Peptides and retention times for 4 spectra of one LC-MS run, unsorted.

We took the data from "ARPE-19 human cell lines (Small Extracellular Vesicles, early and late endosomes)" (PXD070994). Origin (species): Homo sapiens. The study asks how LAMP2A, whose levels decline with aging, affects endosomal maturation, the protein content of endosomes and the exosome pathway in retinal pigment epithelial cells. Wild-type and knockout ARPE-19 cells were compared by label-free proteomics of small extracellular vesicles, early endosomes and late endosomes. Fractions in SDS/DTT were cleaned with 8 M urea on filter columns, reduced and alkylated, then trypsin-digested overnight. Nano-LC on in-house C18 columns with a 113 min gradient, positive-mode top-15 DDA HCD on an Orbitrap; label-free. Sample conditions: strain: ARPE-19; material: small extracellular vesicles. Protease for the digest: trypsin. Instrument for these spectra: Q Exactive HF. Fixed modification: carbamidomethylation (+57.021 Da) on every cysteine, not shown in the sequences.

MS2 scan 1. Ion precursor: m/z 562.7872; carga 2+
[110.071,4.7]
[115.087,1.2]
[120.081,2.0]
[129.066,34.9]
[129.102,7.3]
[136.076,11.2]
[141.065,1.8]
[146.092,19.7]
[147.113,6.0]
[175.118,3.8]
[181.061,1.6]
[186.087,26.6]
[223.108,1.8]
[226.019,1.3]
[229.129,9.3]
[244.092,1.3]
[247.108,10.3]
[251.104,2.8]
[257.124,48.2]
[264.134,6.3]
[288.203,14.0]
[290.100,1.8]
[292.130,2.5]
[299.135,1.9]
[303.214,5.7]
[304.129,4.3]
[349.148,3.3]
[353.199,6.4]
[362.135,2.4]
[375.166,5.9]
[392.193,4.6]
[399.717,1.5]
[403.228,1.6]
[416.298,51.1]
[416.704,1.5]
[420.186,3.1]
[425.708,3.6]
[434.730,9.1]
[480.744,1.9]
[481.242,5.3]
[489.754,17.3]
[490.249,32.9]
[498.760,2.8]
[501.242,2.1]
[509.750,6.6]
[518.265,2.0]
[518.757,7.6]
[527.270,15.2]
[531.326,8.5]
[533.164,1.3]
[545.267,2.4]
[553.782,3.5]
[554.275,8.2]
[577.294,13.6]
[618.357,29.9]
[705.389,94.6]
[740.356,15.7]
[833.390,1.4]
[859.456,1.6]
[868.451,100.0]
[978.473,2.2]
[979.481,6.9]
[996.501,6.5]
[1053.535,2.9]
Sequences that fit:
1. AGQYSSDLRK | 0.99
Fragment annotation: 147.113: y1 | 303.214: y2 | 416.298: y3 | 531.326: y4 | 618.357: y5 | 705.389: y6 | 353.199: y6++ | 868.451: y7 | 434.730: y7++ | 498.760: y8++ | 1053.535: y9 | 527.270: y9++ | 129.066: b2 | 257.124: b3 | 420.186: b4 | 978.473: b9 | 129.102: y1-H2O | 979.481: y8-NH3 | 489.754: y8-H2O++ | 490.249: y8-NH3++ | 518.265: y9-H2O++ | 518.757: y9-NH3++ | 229.129: a3 | 392.193: a4 | 553.782: parent-H2O++ | 554.275: parent-NH3++ | 186.087: GQ internal | 223.108: YS-CO internal | 251.104: YS internal | 264.134: QY-CO internal | 290.100: SSD internal | 292.130: QY internal | 349.148: GQY internal | 136.076: imm. Y
Retention time: 19.1 min

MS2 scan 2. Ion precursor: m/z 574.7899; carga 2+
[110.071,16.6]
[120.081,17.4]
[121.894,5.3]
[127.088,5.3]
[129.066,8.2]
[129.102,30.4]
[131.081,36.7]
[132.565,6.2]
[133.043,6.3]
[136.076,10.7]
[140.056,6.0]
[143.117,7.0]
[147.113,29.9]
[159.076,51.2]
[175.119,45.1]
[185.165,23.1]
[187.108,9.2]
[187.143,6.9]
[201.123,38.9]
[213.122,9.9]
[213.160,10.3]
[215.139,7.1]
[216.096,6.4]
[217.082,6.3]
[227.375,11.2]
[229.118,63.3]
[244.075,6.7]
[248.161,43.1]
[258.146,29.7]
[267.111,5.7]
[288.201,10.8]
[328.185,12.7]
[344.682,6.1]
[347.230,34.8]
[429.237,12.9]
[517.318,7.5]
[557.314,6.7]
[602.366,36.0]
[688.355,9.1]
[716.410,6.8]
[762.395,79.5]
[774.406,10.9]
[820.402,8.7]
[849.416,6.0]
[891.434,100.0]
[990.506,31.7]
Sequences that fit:
1. SAVECSNLLR | 0.99
Fragment annotation: 175.119: y1 | 288.201: y2 | 602.366: y5 | 762.395: y6 | 891.434: y7 | 990.506: y8 | 159.076: b2 | 258.146: b3 | 131.081: a2 | 201.123: VE-CO internal | 229.118: VE internal | 133.043: imm. C(cam)
Retention time: 31.6 min

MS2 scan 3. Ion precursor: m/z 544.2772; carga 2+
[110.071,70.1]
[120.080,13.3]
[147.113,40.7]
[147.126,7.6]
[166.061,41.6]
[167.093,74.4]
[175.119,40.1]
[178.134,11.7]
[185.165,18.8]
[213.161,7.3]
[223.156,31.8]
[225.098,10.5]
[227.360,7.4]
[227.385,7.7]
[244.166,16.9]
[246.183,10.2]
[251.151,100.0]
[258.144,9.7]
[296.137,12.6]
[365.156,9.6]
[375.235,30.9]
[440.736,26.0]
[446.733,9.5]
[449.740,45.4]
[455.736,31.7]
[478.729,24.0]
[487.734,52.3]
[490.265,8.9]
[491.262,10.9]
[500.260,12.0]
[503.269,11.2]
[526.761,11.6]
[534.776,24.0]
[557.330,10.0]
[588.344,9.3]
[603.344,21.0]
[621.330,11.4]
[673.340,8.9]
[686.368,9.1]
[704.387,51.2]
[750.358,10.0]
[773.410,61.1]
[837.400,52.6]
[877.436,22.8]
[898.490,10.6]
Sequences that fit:
1. LHSELDM(ox)VK | 0.99
Fragment annotation: 147.113: y1 | 246.183: y2 | 621.330: y5 | 837.400: y7 | 487.734: y8++ | 251.151: b2 | 557.330: y5-CH4SO | 773.410: y7-CH4SO | 455.736: y8-CH4SO++ | 478.729: y8-H2O++ | 223.156: a2 | 110.071: imm. H
Retention time: 22.8 min

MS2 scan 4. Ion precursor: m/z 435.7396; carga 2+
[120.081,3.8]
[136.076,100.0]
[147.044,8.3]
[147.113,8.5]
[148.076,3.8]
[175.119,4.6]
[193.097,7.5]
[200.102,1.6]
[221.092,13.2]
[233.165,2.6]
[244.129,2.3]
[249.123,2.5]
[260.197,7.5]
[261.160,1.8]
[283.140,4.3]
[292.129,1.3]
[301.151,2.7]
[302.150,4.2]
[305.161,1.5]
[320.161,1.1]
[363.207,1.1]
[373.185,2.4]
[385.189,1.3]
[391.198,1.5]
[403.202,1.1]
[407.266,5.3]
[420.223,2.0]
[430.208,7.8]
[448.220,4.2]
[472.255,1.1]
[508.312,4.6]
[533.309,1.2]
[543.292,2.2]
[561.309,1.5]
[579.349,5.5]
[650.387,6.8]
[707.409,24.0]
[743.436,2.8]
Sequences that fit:
1. YGVQLYK | 0.99
Fragment annotation: 147.113: y1 | 650.387: y5 | 707.409: y6 | 221.092: b2 | 320.161: b3 | 448.220: b4 | 533.309: y4-H2O | 302.150: b3-H2O | 430.208: b4-H2O | 543.292: b5-H2O | 193.097: a2 | 420.223: a4 | 136.076: imm. Y
Retention time: 35.2 min